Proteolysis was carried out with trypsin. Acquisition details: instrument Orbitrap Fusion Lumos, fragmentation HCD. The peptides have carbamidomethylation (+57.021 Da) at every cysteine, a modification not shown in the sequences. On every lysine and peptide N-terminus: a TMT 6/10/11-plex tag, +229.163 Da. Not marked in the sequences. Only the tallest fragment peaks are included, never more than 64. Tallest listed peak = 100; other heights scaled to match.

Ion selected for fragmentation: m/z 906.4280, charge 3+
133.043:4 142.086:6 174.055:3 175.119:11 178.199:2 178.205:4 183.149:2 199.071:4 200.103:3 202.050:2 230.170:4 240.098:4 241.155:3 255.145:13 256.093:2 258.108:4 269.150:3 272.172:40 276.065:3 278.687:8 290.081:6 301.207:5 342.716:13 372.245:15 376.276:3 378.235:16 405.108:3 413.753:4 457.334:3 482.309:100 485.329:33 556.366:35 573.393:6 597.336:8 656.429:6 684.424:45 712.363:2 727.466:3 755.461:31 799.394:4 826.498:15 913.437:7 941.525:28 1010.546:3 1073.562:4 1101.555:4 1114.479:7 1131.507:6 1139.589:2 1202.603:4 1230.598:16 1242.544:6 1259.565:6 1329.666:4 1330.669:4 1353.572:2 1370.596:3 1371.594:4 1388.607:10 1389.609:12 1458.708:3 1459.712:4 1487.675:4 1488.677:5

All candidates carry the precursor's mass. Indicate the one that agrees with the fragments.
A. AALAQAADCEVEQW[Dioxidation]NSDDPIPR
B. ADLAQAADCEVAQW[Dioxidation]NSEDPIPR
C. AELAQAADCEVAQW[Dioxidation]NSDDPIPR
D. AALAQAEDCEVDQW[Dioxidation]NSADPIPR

Result: A, AALAQAADCEVEQW[Dioxidation]NSDDPIPR.

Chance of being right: 0.90
Ion assignments: 133.043 is imm C(cam), 175.119 is y1, 200.103 is internal AQ, 230.170 is intact tag, 240.098 is internal EQ-18, 255.145 is y2-17, 258.108 is internal EQ, 272.172 is y2, 276.065 is internal DC, 290.081 is internal CE, 301.207 is b1, 372.245 is b2, 405.108 is internal DCE, 457.334 is a3, 482.309 is y4, 485.329 is b3, 556.366 is b4, 597.336 is y5, 656.429 is a5, 684.424 is b5, 712.363 is y6, 727.466 is a6, 755.461 is b6, 799.394 is y7, 826.498 is b7, 913.437 is y8, 941.525 is b8, 1073.562 is a9, 1101.555 is b9, 1114.479 is y9-17, 1131.507 is y9, 1202.603 is a10, 1230.598 is b10, 1242.544 is y10-17, 1259.565 is y10, 1329.666 is b11, 1330.669 is b11 isotope, 1370.596 is y11-18, 1371.594 is y11-18 isotope, 1388.607 is y11, 1389.609 is y11 isotope, 1458.708 is b12, 1459.712 is b12 isotope, 1487.675 is y12, 1488.677 is y12 isotope